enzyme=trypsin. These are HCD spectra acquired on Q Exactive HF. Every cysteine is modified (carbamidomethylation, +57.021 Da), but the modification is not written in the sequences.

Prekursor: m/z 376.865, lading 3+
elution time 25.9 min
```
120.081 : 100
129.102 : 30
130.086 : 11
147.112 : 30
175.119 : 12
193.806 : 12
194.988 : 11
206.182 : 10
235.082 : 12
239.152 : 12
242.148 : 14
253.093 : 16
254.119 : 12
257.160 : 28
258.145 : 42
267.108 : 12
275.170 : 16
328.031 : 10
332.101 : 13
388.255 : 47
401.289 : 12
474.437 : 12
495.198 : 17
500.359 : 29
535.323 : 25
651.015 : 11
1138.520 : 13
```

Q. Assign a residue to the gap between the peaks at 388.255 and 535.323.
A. Taking the difference yields 147.068, in agreement with phenylalanine (F), residue mass 147.068.

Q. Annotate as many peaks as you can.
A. Imm-F = 120.081; y1-H2O = 129.102; y1-NH3 = 130.086; y1 = 147.112; int IQ = 242.148; y2-H2O = 257.160; y2-NH3 = 258.145; int HE = 267.108; y2 = 275.170; y3 = 388.255; b4 = 495.198; y4 = 535.323

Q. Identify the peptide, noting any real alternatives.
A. NNHEVFIQK
Estimated confidence: 99%
Other candidates: none

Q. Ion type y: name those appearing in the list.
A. y1, y2, y3 and y4.

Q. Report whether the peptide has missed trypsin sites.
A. It has none.

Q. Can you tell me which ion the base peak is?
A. Ion Imm-F is the peak at m/z 120.081: the immonium ion of phenylalanine.

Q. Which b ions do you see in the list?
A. b4.